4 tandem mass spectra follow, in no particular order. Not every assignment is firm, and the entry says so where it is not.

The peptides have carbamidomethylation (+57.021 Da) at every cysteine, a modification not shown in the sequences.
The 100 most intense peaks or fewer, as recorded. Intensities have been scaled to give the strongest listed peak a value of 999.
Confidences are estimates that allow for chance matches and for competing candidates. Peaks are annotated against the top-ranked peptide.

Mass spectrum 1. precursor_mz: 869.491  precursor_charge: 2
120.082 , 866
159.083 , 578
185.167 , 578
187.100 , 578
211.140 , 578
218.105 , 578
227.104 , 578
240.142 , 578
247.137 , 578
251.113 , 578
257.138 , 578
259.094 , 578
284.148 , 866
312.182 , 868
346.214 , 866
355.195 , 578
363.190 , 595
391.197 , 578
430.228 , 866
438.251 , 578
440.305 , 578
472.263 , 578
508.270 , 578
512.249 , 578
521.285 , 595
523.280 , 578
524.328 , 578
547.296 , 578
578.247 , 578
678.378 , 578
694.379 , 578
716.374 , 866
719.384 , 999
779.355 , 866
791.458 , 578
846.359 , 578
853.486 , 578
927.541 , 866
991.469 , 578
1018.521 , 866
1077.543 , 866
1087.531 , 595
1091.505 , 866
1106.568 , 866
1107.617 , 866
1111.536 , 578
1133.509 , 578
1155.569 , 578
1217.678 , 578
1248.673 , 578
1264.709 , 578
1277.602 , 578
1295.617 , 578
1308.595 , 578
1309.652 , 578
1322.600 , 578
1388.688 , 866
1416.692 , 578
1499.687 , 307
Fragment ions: nothing assigned
Best candidate: no confident match

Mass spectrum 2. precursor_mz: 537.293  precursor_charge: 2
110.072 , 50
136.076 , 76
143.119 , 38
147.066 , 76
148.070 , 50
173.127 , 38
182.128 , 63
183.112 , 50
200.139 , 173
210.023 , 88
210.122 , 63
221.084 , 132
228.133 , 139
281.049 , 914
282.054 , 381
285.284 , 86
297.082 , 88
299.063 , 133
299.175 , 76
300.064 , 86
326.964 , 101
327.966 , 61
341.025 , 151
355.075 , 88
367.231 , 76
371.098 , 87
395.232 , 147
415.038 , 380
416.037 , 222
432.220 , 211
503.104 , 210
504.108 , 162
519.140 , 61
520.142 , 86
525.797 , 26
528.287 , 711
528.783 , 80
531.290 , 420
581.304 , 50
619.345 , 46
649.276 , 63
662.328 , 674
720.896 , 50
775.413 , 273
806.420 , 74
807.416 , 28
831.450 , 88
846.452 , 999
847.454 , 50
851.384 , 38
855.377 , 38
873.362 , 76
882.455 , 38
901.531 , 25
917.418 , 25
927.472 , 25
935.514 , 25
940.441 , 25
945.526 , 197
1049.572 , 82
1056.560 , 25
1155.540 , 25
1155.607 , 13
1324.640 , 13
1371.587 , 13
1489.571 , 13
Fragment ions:
| m/z | ion |
|---|---|
| 432.22 | y3 |
| 531.29 | y4 |
| 662.33 | y5 |
| 775.41 | y6 |
| 846.45 | y7 |
| 945.53 | y8 |
| 228.13 | b2 |
| 299.18 | b3 |
| 210.12 | b2-H2O |
| 395.23 | b4-NH3 |
| 200.14 | a2 |
| 528.29 | p-H2O^2+ |
| 847.45 | y7 isotope |
Best candidate: QVALMVQER (very likely)

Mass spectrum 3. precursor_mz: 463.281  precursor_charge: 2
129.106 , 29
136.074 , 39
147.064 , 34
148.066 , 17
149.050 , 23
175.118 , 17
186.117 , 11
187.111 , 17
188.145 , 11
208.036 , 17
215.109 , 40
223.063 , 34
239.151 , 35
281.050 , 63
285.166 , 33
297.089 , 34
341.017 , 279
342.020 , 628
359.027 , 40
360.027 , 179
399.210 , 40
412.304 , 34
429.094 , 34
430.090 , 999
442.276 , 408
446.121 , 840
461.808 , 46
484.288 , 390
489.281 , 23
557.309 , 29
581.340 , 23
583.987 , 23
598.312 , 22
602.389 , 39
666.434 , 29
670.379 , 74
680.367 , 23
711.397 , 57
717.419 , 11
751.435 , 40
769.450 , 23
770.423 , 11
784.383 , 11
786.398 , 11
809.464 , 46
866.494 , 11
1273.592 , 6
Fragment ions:
| m/z | ion |
|---|---|
| 175.12 | y1 |
| 442.28 | y4 |
| 557.31 | y5 |
| 670.38 | y6 |
| 484.29 | b4 |
| 581.34 | b5 |
| 751.44 | b7 |
| 809.46 | y7-NH3 |
| 239.15 | b2-NH3 |
Best candidate: VRLDPIGR (very likely)

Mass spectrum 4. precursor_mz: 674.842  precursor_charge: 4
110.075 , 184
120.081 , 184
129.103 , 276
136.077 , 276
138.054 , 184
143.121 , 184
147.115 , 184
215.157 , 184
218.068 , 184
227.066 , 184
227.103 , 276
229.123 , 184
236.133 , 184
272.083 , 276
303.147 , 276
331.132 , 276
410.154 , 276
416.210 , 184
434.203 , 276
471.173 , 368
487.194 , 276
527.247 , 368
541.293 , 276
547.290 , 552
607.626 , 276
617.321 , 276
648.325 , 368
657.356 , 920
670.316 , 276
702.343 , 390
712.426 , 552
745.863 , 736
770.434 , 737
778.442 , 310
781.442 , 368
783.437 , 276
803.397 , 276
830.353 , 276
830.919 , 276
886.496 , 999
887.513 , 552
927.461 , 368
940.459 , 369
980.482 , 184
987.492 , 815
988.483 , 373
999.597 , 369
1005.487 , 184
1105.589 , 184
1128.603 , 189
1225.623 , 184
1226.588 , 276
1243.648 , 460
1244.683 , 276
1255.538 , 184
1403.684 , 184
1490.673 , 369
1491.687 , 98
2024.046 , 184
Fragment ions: nothing assigned
Best candidate: no reliable match

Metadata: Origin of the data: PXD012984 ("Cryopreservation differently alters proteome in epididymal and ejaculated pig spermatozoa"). The sample analysed here came from Sus scrofa domesticus. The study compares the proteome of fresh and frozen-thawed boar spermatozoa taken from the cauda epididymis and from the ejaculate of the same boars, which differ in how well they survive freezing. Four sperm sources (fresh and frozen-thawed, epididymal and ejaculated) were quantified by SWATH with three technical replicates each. Digestion was done with trypsin. Measured on TripleTOF 5600.